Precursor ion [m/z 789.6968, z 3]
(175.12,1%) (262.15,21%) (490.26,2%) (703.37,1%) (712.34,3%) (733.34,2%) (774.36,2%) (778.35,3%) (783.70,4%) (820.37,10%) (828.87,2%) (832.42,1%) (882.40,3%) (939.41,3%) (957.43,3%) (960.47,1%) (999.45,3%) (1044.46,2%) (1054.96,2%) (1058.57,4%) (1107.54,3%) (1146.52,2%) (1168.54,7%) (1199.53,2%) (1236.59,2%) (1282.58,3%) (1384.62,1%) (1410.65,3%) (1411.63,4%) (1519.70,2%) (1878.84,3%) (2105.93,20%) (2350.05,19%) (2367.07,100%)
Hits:
1. [Gln->pyro-Glu]-QPYPSRPPFDNQHSQDLDSR	probable
PTMs: cyclisation to pyroglutamate on the N-terminus; Monoisotopic mass: 2366.0676 Da; Precursor mass error: +0.4 ppm; Matched intensity: 77%; Backbone bonds with an ion: 9 of 19; Protein match: Tight junction protein 1 (TJP1, Q07157); Organism: Homo sapiens
Interpreted peaks:
(175.12,1%)(y1) (262.15,21%)(y2) (490.26,2%)(y4) (703.37,1%)(unknown) (712.34,3%)(b6) (733.34,2%)(y6) (774.36,2%)(b13++) (778.35,3%)(unknown) (783.70,4%)(precursor-H2O+++) (820.37,10%)(y7) (828.87,2%)(unknown) (832.42,1%)(unknown) (882.40,3%)(unknown) (939.41,3%)(b16++) (957.43,3%)(y8) (960.47,1%)(unknown) (999.45,3%)(unknown) (1044.46,2%)(b18-H2O++) (1054.96,2%)(unknown) (1058.57,4%)(unknown) (1107.54,3%)(unknown) (1146.52,2%)(unknown) (1168.54,7%)(b10) (1199.53,2%)(y10) (1236.59,2%)(unknown) (1282.58,3%)(b11) (1384.62,1%)(unknown) (1410.65,3%)(b12) (1411.63,4%)(unknown) (1519.70,2%)(unknown) (1878.84,3%)(unknown) (2105.93,20%)(b18) (2350.05,19%)(unknown) (2367.07,100%)(precursor)

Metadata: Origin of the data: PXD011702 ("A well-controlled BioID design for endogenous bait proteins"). The sample is from Homo sapiens. Recorded for this sample: strain: HCT116; material: cells; treatment: doxorubicin and biotin; dose: doxorubicin 1 µM; biotin 50 µM; time: 24 h; medium: McCoy's 5A with dialyzed FBS; extract: streptavidin enrichment of biotinylated proteins. Digested with trypsin. Instrument of acquisition: Q Exactive. Peaks come from MaxQuant's processed lists, in which most multiply charged fragments are given as 1+.